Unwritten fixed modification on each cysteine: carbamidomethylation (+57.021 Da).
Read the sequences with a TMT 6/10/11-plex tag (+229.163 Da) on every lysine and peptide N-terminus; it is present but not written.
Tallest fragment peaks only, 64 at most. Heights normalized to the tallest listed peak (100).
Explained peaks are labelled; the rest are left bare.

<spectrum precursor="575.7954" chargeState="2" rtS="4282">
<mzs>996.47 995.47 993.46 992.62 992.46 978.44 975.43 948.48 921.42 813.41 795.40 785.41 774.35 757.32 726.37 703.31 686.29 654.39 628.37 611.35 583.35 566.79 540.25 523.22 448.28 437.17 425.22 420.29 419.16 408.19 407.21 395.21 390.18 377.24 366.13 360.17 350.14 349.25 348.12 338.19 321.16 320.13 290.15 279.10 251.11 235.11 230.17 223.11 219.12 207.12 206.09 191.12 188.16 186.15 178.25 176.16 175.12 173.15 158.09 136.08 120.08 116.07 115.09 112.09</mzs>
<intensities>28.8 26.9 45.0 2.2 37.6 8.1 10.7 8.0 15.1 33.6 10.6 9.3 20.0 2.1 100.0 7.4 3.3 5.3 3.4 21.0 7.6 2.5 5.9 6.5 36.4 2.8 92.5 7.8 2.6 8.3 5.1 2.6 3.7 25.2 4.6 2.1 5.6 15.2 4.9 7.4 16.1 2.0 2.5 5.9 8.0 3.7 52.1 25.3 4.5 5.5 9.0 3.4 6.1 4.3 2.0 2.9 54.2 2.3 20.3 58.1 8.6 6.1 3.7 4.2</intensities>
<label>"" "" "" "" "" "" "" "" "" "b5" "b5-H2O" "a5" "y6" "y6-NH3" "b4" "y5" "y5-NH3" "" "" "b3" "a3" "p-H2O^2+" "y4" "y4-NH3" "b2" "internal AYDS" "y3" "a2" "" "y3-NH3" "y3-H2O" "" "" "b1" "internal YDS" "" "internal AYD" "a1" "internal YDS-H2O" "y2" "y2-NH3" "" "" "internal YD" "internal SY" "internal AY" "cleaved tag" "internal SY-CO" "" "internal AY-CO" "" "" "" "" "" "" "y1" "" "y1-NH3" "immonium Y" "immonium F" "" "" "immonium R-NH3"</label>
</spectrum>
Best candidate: FAYDSYR
Estimated confidence: 0.99
Not ruled out: none found
PTMs: only the fixed ones
Formula: C51[13C]4H76N11[15N]O15
Precursor mass error: +9.1 ppm
Cleavages seen: 6 of 6
Protein match: Pyruvate, phosphate dikinase (Dhaf_4251, B8FUI7)
Order not shown by the fragments: none

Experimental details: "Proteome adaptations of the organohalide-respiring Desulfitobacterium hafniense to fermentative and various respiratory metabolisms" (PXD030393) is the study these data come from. Biological source: Desulfitobacterium hafniense DCB-2. Sample details: strain: DCB-2; material: cells; extract: OFF-Gel peptide fraction; fraction: 06. Proteolytic enzyme: trypsin. MS instrument: Orbitrap Fusion Lumos | fragmentation: HCD.